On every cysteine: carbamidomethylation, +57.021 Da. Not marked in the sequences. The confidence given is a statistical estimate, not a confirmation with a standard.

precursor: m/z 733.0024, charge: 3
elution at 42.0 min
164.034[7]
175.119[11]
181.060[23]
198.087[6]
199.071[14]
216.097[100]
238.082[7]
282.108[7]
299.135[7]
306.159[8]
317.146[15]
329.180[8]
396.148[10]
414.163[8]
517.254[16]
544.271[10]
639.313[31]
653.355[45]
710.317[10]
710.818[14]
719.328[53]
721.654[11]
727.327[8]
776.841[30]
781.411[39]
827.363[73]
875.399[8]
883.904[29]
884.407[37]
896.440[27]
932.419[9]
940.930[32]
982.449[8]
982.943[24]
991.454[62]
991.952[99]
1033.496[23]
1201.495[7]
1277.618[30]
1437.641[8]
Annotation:
mz,ion
216.097,b2+
991.952,y16++ M+1
827.363,y13++
991.454,y16++
719.328,y11++
653.355,y5+
781.411,y6+
884.407,y14++ M+1
940.930,y15++
639.313,y10++
1277.618,y10+
776.841,y12++
883.904,y14++
896.440,y7+
982.943,y16-NH3++
1033.496,y8+
517.254,y8++
317.146,b3+
199.071,b2-NH3+
710.818,y11-NH3++
175.119,y1+
544.271,b5+
710.317,y11-H2O++
932.419,y15-NH3++
306.159,y2+
329.180,internal-TNL
414.163,b4-NH3+
1437.641,y11+
982.449,y16-H2O++
875.399,y14-NH3++
727.327,parent-NH3+++
299.135,b3-H2O+
198.087,b2-H2O+
First choice: SQTNLTDCPFHDQPHLMR 99%
Mods: only the fixed ones; Formula: C92H141N29O30S2; Monoisotopic mass: 2195.9841 Da; Error: +0.6 ppm; Explained intensity: 93%; Bond coverage: 13 of 17; Source protein: Cystatin-C (Cst3, P21460); Protein positions: 96-113; Precursor neutral mass: 2195.985 Da

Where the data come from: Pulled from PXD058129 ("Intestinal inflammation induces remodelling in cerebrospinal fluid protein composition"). The analysed material came from Mus musculus. Recorded for this sample: material: cerebrospinal fluid; extract: ENRICH-iST bead enrichment. Proteolytic enzyme: trypsin. Mass spectrometer used: Q Exactive.